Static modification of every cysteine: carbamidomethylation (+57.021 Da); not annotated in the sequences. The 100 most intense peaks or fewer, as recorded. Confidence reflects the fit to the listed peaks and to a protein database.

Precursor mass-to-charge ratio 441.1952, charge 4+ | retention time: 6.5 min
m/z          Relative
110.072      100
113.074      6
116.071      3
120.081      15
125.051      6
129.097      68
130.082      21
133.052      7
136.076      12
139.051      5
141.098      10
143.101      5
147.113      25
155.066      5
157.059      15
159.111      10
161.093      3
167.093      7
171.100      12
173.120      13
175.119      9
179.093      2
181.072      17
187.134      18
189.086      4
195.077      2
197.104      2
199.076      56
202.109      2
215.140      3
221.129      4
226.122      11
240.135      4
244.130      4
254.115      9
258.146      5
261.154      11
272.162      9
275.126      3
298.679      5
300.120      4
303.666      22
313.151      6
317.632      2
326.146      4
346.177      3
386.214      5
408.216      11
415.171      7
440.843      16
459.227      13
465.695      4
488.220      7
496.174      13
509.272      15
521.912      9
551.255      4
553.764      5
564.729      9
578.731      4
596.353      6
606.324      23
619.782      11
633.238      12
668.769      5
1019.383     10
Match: TD(-h2o)TSHHDQDHPTFNK (0.45); T(-h2o)DTSHHDQDHPTFNK (0.35)
Peak identities, taking the likeliest candidate: imm H 110.072; y1 147.113; y5 606.324; y5(2+) 303.666; imm F 120.081; y4 509.272; y10(2+) 619.782; y2 261.154; b9 1019.383; y12(3+) 488.220; b12-H2O(2+) 668.769; y9(2+) 551.255; y2-NH3 244.130; b3 300.120; int(TSH) 326.146; int(PTF) 346.177

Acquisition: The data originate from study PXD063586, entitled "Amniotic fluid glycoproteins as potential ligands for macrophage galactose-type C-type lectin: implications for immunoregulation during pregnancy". The sample material stems from Homo sapiens. Sample details: material: amniotic fluid. Enzyme: trypsin. MS/MS acquired on Orbitrap Exploris 480.